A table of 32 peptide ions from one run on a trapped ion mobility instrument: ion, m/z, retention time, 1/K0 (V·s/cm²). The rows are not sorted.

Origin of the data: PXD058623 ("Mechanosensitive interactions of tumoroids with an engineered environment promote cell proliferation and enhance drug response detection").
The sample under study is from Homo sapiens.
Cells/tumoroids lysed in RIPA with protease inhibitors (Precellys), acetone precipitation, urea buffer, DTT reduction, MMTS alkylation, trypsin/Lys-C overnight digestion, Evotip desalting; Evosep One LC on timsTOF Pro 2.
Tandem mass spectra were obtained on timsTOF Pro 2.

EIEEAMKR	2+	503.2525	7.9	0.811
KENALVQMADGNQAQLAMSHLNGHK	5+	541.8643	26.8	0.794
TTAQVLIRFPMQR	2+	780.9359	30.8	1.045
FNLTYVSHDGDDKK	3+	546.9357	17.0	0.786
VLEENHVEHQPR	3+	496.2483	6.6	0.762
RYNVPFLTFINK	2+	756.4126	36.6	0.982
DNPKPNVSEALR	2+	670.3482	14.0	0.914
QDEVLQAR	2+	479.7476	10.8	0.791
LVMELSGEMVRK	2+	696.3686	24.6	0.986
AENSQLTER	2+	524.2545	6.9	0.817
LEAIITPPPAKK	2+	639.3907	18.5	0.920
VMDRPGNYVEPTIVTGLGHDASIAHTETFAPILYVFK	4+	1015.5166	41.4	1.133
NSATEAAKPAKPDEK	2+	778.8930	4.9	0.980
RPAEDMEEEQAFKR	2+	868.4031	11.6	1.030
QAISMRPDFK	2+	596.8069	18.0	0.875
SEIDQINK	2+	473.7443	11.0	0.769
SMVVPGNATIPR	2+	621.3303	23.2	0.897
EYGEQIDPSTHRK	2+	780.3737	8.5	0.978
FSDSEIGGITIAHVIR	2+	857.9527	32.4	1.138
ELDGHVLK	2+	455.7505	11.4	0.774
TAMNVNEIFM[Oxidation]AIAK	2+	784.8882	40.6	1.010
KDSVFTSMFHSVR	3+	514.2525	27.7	0.805
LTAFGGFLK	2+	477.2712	33.6	0.796
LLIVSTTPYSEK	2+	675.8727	27.8	0.958
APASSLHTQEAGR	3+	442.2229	6.4	0.775
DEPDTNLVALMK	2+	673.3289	33.9	0.938
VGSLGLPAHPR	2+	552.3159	15.6	0.865
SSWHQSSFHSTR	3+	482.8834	7.8	0.760
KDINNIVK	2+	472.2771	8.0	0.827
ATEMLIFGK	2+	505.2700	31.2	0.814
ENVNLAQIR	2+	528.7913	19.8	0.843
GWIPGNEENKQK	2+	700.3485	13.6	0.972